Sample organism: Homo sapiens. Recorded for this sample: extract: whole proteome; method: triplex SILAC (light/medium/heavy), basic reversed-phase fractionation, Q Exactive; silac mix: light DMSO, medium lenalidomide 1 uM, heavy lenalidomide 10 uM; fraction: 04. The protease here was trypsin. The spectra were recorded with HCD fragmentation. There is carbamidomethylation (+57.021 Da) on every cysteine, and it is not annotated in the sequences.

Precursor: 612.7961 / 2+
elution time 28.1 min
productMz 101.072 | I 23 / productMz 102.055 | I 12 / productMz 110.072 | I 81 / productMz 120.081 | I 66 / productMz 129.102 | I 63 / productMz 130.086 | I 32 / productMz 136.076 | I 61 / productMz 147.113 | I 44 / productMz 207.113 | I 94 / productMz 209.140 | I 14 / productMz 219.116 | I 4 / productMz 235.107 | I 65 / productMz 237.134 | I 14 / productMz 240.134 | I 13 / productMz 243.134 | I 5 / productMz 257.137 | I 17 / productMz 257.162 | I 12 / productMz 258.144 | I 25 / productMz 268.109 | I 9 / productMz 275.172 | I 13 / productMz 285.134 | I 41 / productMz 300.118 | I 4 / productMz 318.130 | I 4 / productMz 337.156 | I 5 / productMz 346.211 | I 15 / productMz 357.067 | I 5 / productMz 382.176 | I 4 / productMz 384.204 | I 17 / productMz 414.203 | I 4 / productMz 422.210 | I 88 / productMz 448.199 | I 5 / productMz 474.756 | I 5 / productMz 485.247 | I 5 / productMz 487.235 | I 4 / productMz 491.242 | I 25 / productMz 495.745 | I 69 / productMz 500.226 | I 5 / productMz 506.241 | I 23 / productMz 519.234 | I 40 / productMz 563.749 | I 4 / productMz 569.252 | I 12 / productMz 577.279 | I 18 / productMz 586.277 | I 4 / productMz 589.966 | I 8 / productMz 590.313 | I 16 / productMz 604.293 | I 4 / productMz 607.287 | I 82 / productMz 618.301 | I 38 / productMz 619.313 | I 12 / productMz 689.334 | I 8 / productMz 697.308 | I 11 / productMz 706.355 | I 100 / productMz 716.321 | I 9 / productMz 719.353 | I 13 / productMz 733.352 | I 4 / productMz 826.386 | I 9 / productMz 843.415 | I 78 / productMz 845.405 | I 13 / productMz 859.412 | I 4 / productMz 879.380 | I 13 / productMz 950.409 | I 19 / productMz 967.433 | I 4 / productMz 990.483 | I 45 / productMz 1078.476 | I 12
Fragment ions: {"147.113": "y_1 +K", "275.172": "y_2 +Q", "346.211": "y_3 +A", "506.241": "y_4 +C", "607.287": "y_5 +T", "706.355": "y_6 +V", "843.415": "y_7 +H", "422.210": "y_7(2+)", "990.483": "y_8 +F", "495.745": "y_8(2+)", "577.279": "y_9(2+) +Y", "235.107": "b_2 +AY", "382.176": "b_3 +F", "519.234": "b_4 +H", "618.301": "b_5 +V", "719.353": "b_6 +T", "879.380": "b_7 +C", "1078.476": "b_9 +AQ", "129.102": "y_1-H2O", "130.086": "y_1-NH3", "257.162": "y_2-H2O", "258.144": "y_2-NH3", "689.334": "y_6-NH3", "826.386": "y_7-NH3", "487.235": "y_8-NH3(2+)", "207.113": "a_2", "491.242": "a_4", "590.313": "a_5", "209.140": "int. HV-CO", "237.134": "int. HV", "257.137": "int. FH-CO", "285.134": "int. FH", "384.204": "int. FHV", "448.199": "int. YFH", "485.247": "int. FHVT", "101.072": "immonium Q", "110.072": "immonium H", "120.081": "immonium F", "136.076": "immonium Y"}
Leading candidate: AYFHVTCAQK (0.99)
Theoretical neutral mass: 1223.5757 Da | Share of listed intensity explained: 89% | Backbone bonds with an ion: 9 of 9 | Protein match: PHD finger protein 14 (PHF14, O94880) | Organism: Homo sapiens